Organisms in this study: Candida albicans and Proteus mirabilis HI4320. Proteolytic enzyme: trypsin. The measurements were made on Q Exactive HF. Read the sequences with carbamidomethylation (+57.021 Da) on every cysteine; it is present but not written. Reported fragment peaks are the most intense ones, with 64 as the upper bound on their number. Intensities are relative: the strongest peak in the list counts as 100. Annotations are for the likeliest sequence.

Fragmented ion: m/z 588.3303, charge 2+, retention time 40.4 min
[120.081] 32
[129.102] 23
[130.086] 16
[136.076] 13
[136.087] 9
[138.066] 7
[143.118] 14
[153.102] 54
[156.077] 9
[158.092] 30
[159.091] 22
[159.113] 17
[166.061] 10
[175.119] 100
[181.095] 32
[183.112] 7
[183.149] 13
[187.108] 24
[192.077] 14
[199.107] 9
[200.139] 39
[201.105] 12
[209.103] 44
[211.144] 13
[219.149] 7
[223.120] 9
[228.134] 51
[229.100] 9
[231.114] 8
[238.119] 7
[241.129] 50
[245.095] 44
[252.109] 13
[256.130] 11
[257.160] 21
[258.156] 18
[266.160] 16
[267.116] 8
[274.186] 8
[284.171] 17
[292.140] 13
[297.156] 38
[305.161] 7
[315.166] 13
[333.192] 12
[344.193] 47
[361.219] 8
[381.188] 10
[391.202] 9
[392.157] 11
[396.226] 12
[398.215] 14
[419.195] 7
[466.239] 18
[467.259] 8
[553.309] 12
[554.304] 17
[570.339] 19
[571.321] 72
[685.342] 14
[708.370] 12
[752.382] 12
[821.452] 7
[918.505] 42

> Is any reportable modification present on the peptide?
Nope.

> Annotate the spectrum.
immonium F at 120.08; y1-NH3 at 158.09; y1 at 175.12; b2-NH3 at 241.13; b2 at 258.16; y2-NH3 at 305.16; y4 at 466.24; y6 at 708.37; y7 at 821.45; y8 at 918.51

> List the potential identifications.
TRPLLEGSFR [99%]

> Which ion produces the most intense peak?
mz=175.119; ion=y1; description=the last residue (R), charge 1+